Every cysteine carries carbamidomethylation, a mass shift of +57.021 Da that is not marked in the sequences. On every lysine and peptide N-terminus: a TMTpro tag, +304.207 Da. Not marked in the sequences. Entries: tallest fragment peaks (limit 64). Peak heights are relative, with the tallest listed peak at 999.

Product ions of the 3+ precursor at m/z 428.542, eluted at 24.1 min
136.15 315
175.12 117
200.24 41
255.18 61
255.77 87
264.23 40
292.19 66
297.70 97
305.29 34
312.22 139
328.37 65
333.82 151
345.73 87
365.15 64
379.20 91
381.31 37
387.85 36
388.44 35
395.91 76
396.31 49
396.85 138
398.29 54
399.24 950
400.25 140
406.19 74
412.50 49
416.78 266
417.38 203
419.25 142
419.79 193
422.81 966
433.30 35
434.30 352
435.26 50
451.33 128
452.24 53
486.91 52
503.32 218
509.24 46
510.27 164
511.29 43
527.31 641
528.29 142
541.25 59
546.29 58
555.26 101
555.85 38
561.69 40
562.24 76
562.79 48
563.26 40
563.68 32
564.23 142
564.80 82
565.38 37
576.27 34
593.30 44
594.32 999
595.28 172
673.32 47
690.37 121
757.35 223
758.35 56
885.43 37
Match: ECYQSHR (very high, 99%)
Molecular formula: C47[13C]7H83N15[15N]2O17S
Monoisotopic mass: 1282.6049 Da
Intensity explained: 70%
Bond coverage: 6 of 6
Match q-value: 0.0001
Source protein: Programmed cell death 6-interacting protein (PDCD6IP, Q8WUM4)
Position in protein: 511-517
Identified fragments: imm(Y) = 136.15 | y1 = 175.12 | y3 2+ = 200.24 | y4 2+ = 264.23 | b2 2+ = 297.70 | y2 = 312.22 | y5 2+ = 345.73 | b3 2+ = 379.20 | y3-H2O = 381.31 | y3 = 399.24 | y3 isotope = 400.25 | y6-H2O 2+ = 416.78 | parent-H2O 3+ = 422.81 | b1 = 434.30 | b1 isotope = 435.26 | b5 2+ = 486.91 | y4-NH3 = 510.27 | y4-NH3 isotope = 511.29 | y4 = 527.31 | y4 isotope = 528.29 | b6 2+ = 555.26 | b2-H2O = 576.27 | b2 = 594.32 | b2 isotope = 595.28 | y5-NH3 = 673.32 | y5 = 690.37 | b3 = 757.35 | b3 isotope = 758.35 | b4 = 885.43

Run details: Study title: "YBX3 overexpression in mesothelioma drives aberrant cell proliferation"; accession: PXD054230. Sample: Homo sapiens. The study examines changes in RNA-binding proteins in malignant pleural mesothelioma using orthogonal organic phase separation (OOPS). Interfaces (RNA-bound proteins) and inputs (total proteome) of three patient-derived mesothelioma cell lines and healthy primary control cells grown under standard conditions were TMT-multiplexed and analysed, with each deposited result covering all cell lines. Digested with trypsin. The instrument in this experiment was Orbitrap Fusion Lumos; ions were fragmented by CID. Fragment tolerance: 0.5 m/z.